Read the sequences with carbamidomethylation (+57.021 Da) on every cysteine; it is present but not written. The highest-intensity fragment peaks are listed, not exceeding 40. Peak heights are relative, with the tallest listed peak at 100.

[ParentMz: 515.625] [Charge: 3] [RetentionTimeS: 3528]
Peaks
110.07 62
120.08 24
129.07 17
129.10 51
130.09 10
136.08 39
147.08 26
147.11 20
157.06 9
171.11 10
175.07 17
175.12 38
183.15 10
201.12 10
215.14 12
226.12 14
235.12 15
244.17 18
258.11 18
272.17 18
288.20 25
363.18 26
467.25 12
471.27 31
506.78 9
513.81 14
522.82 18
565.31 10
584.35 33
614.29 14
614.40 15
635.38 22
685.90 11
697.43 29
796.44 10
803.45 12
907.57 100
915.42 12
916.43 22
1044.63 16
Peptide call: SSTPQHPLLLAQPR
Estimated confidence: confident
Elemental formula: C68H113N21O20
Calculated monoisotopic mass: 1543.8471 Da
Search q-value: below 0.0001
Source protein: Histone-lysine N-methyltransferase, H3 lysine-79 specific (DOT1L, Q8TEK3)
Identified fragments: y1 at 175.12, y2 at 272.17, y4 at 471.27, y5 at 584.35, y6 at 697.43, y8 at 907.57, y9 at 1044.63, y9^2 at 522.82, y11^2 at 635.38, y12^2 at 685.90, b2 at 175.07, b2-18 at 157.06, b3-18 at 258.11, a2 at 147.08, int. PQ at 226.12, int. HP at 235.12, int. PQH at 363.18, imm(H) at 110.07

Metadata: Sampled organism(s): Homo sapiens. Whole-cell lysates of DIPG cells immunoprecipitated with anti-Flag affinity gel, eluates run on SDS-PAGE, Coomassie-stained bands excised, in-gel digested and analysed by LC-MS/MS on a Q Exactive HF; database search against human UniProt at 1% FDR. Sample conditions: material: anti-Flag immunoprecipitate from whole-cell lysate; extract: Flag affinity pull-down, SDS-PAGE gel bands. Proteins were subjected to digestion with trypsin. The instrument was Q Exactive HF, and the fragmentation method was HCD.